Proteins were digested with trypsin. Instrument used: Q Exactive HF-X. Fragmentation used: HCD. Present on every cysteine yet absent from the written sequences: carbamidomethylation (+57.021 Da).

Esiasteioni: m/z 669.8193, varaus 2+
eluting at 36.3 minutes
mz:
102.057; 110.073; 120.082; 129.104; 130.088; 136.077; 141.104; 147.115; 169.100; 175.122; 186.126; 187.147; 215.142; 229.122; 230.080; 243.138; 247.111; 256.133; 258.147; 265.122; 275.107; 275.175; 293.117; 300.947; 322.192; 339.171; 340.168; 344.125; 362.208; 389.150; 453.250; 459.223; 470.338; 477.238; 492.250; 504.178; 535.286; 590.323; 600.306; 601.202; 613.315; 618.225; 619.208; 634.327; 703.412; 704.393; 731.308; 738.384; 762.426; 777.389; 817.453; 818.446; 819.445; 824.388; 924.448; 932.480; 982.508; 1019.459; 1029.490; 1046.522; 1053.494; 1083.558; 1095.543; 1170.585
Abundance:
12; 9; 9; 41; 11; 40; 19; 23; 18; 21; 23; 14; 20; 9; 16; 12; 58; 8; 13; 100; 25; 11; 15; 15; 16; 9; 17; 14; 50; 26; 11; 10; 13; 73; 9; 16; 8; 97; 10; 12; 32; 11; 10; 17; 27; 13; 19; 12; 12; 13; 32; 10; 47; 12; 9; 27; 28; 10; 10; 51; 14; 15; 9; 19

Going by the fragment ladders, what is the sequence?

From precursor m/z 669.8193 and charge 2+, the neutral mass comes to 1337.624 Da.

y ladder (C-terminus first), start = water + proton (19.018):
y1 147.115: +128.097 = K
y2 275.175: +128.060 = Q
y3 362.208: +87.033 = S
y4 477.238: +115.030 = D
y5 590.323: +113.085 = L/I
y6 703.412: +113.089 = L/I
y7 817.453: +114.041 = N
y8 932.480: +115.027 = D
y9 1046.522: +114.042 = N
MH+ minus the last y ion: 292.11 = a gap that could be E + Y

These singly charged ions give only part of the sequence: <292.11>NDNLLDSQK. L is written for L/I.

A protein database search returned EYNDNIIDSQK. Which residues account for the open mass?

EY weighs 292.106, for the gap of 292.11.
Total: 1337.610 Da calculated, 1337.624 Da from the precursor.

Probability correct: 0.99
Peak identities:
a_1: 102.057
y_1-H2O: 129.104
y_1-NH3: 130.088
imm(Y): 136.077
y_1: 147.115
int ID: 229.122
int ND: 230.080
y_2-NH3: 258.147
a_2: 265.122
b_2-H2O: 275.107
y_2: 275.175
b_2: 293.117
int NDN: 344.125
y_3: 362.208
b_3-H2O: 389.150
y_4-H2O: 459.223
y_4: 477.238
b_4-H2O: 504.178
y_5: 590.323
b_5-H2O: 618.225
b_5-NH3: 619.208
y_6: 703.412
b_6-H2O: 731.308
y_7: 817.453
y_8: 932.480
y_9-NH3: 1029.490
y_9: 1046.522